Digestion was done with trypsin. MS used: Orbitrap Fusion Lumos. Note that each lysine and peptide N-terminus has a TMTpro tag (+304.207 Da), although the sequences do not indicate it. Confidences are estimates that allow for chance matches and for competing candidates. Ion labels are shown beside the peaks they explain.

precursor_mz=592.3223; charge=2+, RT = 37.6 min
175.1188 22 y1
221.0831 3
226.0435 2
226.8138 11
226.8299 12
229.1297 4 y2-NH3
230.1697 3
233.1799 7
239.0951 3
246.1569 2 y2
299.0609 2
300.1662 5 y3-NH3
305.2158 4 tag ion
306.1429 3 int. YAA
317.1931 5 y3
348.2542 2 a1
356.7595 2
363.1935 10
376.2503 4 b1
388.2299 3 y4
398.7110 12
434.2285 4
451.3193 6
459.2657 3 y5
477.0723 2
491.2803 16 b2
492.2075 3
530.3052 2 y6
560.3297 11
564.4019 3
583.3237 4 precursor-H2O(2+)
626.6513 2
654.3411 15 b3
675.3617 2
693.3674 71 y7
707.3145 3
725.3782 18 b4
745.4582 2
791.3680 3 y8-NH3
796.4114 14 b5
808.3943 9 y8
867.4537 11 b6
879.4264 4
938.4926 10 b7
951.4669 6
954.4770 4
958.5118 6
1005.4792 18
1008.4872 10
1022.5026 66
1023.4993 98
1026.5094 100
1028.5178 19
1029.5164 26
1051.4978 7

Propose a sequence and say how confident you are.
1) ADYAAAAAR | confident